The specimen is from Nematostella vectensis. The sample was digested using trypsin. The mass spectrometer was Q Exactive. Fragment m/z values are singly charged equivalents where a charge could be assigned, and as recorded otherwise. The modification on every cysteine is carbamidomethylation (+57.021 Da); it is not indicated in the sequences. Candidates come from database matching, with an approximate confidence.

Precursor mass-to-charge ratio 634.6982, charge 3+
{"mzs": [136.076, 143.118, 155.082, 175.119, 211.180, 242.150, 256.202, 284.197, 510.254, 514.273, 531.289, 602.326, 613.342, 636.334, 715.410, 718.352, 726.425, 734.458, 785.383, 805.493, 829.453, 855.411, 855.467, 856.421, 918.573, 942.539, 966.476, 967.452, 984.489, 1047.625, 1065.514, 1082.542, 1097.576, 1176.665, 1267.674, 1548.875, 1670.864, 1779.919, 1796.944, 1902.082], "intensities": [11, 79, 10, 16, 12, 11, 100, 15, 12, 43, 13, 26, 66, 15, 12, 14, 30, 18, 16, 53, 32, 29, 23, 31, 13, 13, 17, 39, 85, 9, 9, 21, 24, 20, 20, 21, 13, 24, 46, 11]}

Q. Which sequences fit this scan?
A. GPAKPLGLALEEIVTTHR [0.99]

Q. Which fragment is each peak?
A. y5 at 613.342 | b9 at 805.493 | y4 at 514.273 | y6 at 726.425 | y7 at 855.467 | y14 at 1548.875 | b12 at 1176.665 | b8 at 734.458 | y1 at 175.119 | internal LGL at 284.197 | b10 at 918.573 | internal GLA at 242.150 | parent at 1902.082 | b2 at 155.082 | b11 at 1047.625

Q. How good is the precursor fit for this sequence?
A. Theoretical m/z 634.6984; mass error -0.4 ppm.

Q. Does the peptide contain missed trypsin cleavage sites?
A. None.

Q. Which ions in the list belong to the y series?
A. y1, y4, y5, y6, y7 and y14.